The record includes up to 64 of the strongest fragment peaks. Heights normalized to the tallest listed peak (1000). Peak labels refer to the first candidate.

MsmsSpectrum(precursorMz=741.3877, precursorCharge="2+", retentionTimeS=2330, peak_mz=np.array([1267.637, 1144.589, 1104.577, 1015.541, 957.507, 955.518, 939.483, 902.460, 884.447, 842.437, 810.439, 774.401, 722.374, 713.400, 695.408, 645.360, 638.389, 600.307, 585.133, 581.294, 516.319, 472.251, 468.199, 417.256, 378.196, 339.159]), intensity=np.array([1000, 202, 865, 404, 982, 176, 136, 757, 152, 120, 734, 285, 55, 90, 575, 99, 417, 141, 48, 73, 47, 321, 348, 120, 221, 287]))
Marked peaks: 638.39 [y6], 695.41 [y7], 810.44 [y8], 957.51 [y9], 1104.58 [y10], 1267.64 [y11]
ID: TLYFFN(deam)GPPSPLK (prob. 99%)
PTMs: deamidation on N6; Formula: C73H104N14O19; Calculated monoisotopic mass: 1480.7602 Da; Precursor mass error: +0.4 ppm; Share of listed intensity explained: 53%; Observed mass: 1480.761 Da; Residues whose order the peaks leave open: T1-L2, P8-K13

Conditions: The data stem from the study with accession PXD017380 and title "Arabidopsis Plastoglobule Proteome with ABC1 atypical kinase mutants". Organism(s): Arabidopsis thaliana. Sample conditions: strain: Col-0; time: 2.5 weeks growth; medium: soil, 16 hour photoperiod. Digestion: trypsin. Instrument for these spectra: Q Exactive.